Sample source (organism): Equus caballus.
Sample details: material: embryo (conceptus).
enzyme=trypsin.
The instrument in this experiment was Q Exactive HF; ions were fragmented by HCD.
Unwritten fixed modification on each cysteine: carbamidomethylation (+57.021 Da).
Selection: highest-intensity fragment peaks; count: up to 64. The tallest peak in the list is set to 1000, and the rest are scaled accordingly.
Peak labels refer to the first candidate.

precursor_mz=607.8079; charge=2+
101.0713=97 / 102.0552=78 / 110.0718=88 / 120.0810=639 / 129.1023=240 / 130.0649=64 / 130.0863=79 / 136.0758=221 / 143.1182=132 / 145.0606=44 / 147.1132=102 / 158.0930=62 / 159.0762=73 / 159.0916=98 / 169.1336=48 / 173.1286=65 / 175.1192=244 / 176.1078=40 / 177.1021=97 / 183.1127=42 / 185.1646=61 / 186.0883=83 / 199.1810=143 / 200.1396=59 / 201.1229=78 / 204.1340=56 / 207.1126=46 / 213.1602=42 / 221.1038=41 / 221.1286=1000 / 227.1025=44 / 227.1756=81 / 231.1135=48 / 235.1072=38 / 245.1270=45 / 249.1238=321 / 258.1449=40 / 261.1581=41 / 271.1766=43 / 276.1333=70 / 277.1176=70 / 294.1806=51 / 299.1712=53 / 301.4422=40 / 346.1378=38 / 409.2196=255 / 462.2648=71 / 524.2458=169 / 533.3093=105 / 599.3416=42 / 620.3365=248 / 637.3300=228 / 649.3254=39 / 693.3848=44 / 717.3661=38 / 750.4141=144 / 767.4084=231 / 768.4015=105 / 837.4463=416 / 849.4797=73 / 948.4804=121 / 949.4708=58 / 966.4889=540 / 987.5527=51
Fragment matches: y1 (175.1192); y3 (409.2196); y4 (524.2458); y5 (637.3300); y6 (750.4141); y7 (837.4463); y8 (966.4889); b2 (249.1238); y1-NH3 (158.0930); y2-NH3 (245.1270); y8-H2O (948.4804); y8-NH3 (949.4708); b2-H2O (231.1135); a2 (221.1286); SL-CO internal (173.1286); SL-H2O internal (183.1127); LI-CO internal (199.1810); SL internal (201.1229); FS-CO internal (207.1126); LI internal (227.1756); FS internal (235.1072); FE internal (277.1176); imm E (102.0552); imm F (120.0810)
Best candidate: TFESLIDFSR
Estimated probability: 99%
Formula: C55H83N13O18 | Calculated mass: 1213.5979 Da | Bond coverage: 7 of 9 | Precursor neutral mass: 1213.601 Da | Residues the ladder does not order: T1-F2, F8-S9